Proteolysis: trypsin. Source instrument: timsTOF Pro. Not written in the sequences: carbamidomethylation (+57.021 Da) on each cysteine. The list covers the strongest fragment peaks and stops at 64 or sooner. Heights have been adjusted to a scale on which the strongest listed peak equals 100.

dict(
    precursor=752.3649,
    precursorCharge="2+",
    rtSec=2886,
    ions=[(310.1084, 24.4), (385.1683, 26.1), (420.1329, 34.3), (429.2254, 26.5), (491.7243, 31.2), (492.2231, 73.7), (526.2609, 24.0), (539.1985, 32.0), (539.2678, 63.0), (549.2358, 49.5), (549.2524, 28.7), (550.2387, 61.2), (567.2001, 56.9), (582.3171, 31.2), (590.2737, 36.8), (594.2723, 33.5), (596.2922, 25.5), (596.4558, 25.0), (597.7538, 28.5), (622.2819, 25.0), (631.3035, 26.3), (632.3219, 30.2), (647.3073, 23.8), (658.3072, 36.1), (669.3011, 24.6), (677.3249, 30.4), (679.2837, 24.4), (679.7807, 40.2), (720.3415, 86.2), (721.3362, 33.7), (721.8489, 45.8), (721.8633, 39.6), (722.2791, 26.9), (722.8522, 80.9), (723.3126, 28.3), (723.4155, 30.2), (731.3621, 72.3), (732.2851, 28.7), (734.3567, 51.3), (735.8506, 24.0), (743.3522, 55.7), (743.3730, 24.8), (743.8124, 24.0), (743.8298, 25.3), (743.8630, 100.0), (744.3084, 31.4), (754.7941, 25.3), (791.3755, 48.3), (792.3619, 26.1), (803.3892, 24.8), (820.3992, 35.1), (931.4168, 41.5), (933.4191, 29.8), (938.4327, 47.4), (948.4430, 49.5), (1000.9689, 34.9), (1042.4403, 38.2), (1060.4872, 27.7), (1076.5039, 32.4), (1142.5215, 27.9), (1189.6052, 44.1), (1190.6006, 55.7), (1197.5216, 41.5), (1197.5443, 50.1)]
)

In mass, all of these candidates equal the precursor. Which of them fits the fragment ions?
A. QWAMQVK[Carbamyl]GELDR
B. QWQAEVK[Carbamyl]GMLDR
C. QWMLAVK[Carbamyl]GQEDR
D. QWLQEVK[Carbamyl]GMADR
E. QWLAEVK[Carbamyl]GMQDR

Chosen: D (QWLQEVK[Carbamyl]GMADR). b and y ion matches: 1 for A, 1 for B, 1 for C, 6 for D and 3 for E.

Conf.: high
Peak assignments: 492.2231 (y4) | 549.2524 (y5) | 720.3415 (y6) | 948.4430 (y8) | 1076.5039 (y9) | 1189.6052 (y10) | 931.4168 (y8-NH3) | 539.2678 (b4-NH3) | 743.3730 (precursor-H2O++) | 743.8630 (precursor-NH3++) | 1190.6006 (y10 M+1)